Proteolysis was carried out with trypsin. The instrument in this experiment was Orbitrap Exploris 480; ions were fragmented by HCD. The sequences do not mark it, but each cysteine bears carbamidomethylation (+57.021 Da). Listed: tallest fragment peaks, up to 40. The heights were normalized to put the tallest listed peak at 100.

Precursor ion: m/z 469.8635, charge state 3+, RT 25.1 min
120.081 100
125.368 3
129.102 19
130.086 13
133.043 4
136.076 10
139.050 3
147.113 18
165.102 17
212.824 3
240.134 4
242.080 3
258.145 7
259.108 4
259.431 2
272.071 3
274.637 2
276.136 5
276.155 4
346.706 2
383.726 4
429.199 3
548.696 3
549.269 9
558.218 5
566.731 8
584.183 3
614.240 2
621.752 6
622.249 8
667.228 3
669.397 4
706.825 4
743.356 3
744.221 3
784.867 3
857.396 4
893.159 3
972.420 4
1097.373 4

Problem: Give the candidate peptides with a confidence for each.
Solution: FQCDNGHCIEK (very high, 99%)

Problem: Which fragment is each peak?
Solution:
147.113,y1
276.155,y2
549.269,y4
743.356,y6
857.396,y7
429.199,y7^2
972.420,y8
566.731,y9^2
276.136,b2
129.102,y1-H2O
130.086,y1-NH3
258.145,y2-H2O
558.218,y9-NH3^2
621.752,y10-H2O^2
622.249,y10-NH3^2
259.108,b2-NH3
120.081,imm. F
133.043,imm. C(cam)

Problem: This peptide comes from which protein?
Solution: Sortilin-related receptor (LOC113495973, A0A7E5VR08), residues 1343 to 1353.